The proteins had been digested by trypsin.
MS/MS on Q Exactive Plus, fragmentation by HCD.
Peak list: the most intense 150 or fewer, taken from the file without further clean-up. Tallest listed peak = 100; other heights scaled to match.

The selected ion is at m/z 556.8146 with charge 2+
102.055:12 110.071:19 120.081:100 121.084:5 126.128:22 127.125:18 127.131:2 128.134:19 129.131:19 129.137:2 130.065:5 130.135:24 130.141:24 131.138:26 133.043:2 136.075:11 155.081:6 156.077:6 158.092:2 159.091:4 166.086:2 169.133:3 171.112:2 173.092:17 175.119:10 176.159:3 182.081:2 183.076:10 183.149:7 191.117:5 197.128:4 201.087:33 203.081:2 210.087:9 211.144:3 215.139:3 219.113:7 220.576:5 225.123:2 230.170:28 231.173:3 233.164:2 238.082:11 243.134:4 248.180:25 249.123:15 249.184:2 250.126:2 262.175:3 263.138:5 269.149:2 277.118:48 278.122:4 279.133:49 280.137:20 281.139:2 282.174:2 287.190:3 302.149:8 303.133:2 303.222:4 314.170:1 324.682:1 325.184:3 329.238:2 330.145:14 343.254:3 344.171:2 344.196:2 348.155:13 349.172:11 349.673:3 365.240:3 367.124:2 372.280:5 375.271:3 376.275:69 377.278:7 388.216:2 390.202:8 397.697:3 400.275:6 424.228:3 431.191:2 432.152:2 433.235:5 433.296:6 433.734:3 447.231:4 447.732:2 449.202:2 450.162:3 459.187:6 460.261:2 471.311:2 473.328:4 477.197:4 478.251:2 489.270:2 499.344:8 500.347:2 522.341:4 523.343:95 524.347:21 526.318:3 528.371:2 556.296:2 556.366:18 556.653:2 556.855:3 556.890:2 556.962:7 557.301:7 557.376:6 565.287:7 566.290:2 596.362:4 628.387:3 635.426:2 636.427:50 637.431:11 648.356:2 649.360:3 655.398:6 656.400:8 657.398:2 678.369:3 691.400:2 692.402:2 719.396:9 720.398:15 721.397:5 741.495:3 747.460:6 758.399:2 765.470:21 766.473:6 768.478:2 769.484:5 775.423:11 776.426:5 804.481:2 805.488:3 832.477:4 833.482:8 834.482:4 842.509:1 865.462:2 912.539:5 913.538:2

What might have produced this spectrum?
EAFELFK(tmt)
Probability: 98%
Other candidates: n/a

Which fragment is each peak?
ion	m/z
a1	102.055
immonium F	120.081
immonium F M+1	121.084
reporter ion	126.128
reporter ion	127.125
reporter ion	127.131
reporter ion	128.134
reporter ion	129.131
reporter ion	129.137
reporter ion	130.135
reporter ion	130.141
reporter ion	131.138
a2	173.092
b2-H2O	183.076
internal-AF-CO	191.117
b2	201.087
internal-EL-CO	215.139
internal-AF	219.113
internal-EL-H2O	225.123
tag ion	230.170
tag ion M+1	231.173
internal-EL	243.134
internal-FE-CO	249.123
internal-FE-CO M+1	250.126
internal-FE	277.118
internal-FE M+1	278.122
b3-H2O	330.145
b3	348.155
y1	376.275
y1 M+1	377.278
internal-FEL	390.202
a4	449.202
b4-H2O	459.187
b4	477.197
y2	523.343
y2 M+1	524.347
y3	636.427
y3 M+1	637.431
y4-H2O	747.460
y4	765.470
y4 M+1	766.473
y5	912.539
y5 M+1	913.538

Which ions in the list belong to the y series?
y1, y2, y3, y4 and y5.

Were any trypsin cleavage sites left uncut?
Zero missed sites.

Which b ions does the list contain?
b2, b3 and b4.